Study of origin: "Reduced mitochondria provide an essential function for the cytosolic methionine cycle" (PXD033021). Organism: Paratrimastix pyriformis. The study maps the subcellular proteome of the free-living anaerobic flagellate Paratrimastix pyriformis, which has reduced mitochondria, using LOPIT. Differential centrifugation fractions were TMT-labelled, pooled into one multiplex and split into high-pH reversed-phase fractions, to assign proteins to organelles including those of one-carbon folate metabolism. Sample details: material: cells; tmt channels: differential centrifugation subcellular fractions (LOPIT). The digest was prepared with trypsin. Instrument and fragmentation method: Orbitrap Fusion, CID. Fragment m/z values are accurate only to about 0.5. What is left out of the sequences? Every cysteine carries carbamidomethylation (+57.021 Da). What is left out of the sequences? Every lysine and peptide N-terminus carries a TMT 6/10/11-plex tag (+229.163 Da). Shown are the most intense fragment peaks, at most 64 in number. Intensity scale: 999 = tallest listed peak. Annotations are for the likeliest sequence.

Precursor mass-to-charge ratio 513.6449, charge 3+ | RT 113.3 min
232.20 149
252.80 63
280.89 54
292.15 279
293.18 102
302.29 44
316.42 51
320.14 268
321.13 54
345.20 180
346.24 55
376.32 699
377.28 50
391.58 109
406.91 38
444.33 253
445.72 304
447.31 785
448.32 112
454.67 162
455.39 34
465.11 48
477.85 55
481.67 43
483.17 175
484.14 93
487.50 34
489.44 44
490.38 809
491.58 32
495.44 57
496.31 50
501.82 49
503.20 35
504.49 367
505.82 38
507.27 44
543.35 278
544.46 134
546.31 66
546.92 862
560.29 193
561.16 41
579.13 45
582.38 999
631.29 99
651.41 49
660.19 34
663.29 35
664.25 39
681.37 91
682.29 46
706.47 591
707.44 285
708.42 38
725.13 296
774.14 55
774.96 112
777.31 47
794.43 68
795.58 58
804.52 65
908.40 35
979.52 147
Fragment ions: y1 +K = 376.32, y2 +A = 447.31, y3 +I = 560.29, y4 +A = 631.29, b6 = 908.40, b6++ = 454.67, b7 +A = 979.52, b7++ = 490.38, b8++ +I = 546.92, b9++ +A = 582.38, y3-NH3 = 543.35, b6-H2O++ = 445.72, y1 13C = 377.28, y2 13C = 448.32, y3-NH3 13C = 544.46, y3 13C = 561.16
Peptide call: SYDISLAIAK, very strong, 99%
Modifications: only the fixed ones; Elemental formula: C65[13C]8H121N13[15N]2O20; Calculated mass: 1537.9121 Da; Share of listed intensity explained: 54%; Measured neutral mass: 1537.913 Da